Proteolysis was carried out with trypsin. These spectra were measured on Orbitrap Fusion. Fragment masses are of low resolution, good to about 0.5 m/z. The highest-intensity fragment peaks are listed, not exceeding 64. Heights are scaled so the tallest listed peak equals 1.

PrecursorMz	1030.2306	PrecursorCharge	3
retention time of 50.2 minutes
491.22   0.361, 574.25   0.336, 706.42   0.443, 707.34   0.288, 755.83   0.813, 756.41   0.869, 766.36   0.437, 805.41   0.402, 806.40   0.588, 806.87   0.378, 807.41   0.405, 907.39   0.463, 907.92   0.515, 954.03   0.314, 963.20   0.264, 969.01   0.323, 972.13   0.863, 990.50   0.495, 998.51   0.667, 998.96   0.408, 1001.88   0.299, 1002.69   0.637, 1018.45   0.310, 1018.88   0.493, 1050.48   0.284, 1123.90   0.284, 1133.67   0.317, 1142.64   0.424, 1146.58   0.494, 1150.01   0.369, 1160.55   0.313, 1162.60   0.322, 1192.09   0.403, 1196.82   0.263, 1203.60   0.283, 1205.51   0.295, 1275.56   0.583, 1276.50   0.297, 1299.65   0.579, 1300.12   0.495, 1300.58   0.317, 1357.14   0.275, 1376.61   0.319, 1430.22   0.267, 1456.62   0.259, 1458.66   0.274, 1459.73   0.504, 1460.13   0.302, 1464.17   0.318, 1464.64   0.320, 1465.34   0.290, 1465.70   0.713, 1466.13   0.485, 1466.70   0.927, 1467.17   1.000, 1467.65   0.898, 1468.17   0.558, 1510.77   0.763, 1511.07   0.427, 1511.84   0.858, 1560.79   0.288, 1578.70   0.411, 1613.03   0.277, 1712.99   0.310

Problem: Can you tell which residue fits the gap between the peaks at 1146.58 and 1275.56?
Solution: The gap comes to 128.98. The residue that fits is glutamate (E), residue mass 129.04.

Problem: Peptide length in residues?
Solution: 22 residues long.

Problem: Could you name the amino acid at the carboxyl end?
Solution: K, that is, lysine.

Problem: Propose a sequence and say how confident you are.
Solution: (+304.21)-ADGSAVNAGVETTTPSK(+304.21)QSNNK(+304.21)
P(correct): 99%
Other contenders: none

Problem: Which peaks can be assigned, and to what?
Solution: b2 491.22 | b5 706.42 | y4 766.36 | b6 805.41 | y11(2+) 907.92 | y12-H2O(2+) 963.20 | y12(2+) 972.13 | b8 990.50 | y14(2+) 1050.48 | y16(2+) 1142.64 | b10 1146.58 | b18(2+) 1162.60 | y17(2+) 1192.09 | b19-H2O(2+) 1196.82 | b19(2+) 1205.51 | b11 1275.56 | b11 isotope 1276.50 | y20(2+) 1299.65 | y21(2+) 1357.14 | b12 1376.61 | y8 1510.77 | b14-H2O 1560.79 | b14 1578.70 | y10 1712.99